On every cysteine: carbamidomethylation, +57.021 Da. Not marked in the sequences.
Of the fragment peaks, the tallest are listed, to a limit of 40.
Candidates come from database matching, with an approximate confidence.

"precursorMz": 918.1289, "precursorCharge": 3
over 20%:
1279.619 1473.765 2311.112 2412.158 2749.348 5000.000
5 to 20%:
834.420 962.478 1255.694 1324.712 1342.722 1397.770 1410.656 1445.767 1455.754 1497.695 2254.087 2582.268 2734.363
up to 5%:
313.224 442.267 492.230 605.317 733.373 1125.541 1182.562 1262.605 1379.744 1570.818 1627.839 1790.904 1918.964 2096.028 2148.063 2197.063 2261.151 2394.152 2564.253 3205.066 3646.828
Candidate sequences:
* GLGITGGTLDKLESMPGYQTQLTDEK	secure
Modified residues: none | Calculated monoisotopic mass: 2751.3637 Da | Error: +0.4 ppm | Bond coverage: 16 of 25 | Order taken from the database: G1-L2, G3-I4, L9-E13, T23-K26
Peak assignments: b5 (442.267), y4 (492.230), y5 (605.317), y6 (733.373), y7 (834.420), y8 (962.478), y9 (1125.541), y10 (1182.562), b13 (1255.694), y11-NH3 (1262.605), y11 (1279.619), b14-H2O (1324.712), b14 (1342.722), y12 (1410.656), a15 (1445.767), b15-H2O (1455.754), b15 (1473.765), y13 (1497.695), b16 (1570.818), b17 (1627.839), b18 (1790.904), b19 (1918.964), y18 (2096.028), b21 (2148.063), y19 (2197.063), y20 (2254.087), b22 (2261.151), y21 (2311.112), y22-H2O (2394.152), y22 (2412.158), y24-H2O (2564.253), y24 (2582.268)

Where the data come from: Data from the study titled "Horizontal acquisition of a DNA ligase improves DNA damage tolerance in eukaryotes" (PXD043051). Organism: Adineta vaga. The sample: material: whole animal soluble protein extract. The proteins had been digested by trypsin. Mass spectrometer: timsTOF Pro.